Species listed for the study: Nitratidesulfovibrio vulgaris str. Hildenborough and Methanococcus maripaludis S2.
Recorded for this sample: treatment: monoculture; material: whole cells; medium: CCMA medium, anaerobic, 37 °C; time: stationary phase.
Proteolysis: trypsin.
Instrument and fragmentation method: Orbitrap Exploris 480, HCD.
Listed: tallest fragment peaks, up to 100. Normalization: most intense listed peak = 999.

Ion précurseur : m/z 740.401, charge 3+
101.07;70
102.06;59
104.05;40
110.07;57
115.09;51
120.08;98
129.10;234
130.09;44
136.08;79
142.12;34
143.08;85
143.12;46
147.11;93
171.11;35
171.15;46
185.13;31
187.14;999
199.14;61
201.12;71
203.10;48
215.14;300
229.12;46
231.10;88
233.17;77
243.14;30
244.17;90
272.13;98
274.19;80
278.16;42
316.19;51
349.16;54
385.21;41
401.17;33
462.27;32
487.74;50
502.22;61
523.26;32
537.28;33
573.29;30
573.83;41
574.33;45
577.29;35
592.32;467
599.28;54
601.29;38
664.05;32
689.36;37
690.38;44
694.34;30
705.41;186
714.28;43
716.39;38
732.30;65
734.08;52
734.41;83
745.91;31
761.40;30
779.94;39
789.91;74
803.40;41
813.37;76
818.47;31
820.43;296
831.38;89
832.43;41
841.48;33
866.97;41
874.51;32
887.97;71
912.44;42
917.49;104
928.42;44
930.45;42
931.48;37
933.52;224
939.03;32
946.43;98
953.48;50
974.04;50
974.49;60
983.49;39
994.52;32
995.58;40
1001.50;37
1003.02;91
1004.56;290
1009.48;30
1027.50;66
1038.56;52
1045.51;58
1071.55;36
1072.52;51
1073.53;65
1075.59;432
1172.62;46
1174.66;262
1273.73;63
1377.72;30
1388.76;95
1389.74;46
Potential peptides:
  TITETDGLDVVAAIDIPNHPK (0.90)
Molecular formula: C97H159N25O34
Calculated monoisotopic mass: 2218.1481 Da
Matched intensity: 65%
Backbone bonds with an ion: 15 of 20
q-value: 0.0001
Observed mass: 2218.181 Da
Residues whose order the peaks leave open: T1-I2, T5-D6, G7-L8, P17-H19
Labelled peaks: 102.06 E immonium, 110.07 H immonium, 115.09 internal AA-CO, 129.10 y1-H2O, 130.09 y1-NH3, 143.08 internal AA, 143.12 internal GL-CO, 147.11 y1, 171.11 internal GL, 171.15 internal VV-CO, 185.13 internal AI, 187.14 a2, 199.14 internal VV, 201.12 internal LD-CO, 203.10 internal TE-CO, 215.14 b2, 229.12 internal LD, 231.10 internal TE, 244.17 y2, 316.19 b3, 349.16 internal PNH, 385.21 internal GLDV, 401.17 internal DGLD, 592.32 y5, 705.41 y6, 779.94 y15++, 803.40 y7-NH3, 820.43 y7, 887.97 y17++, 928.42 b9-H2O, 933.52 y8, 946.43 b9, 1003.02 y19++, 1004.56 y9, 1027.50 b10-H2O, 1045.51 b10, 1075.59 y10, 1174.66 y11, 1273.73 y12, 1388.76 y13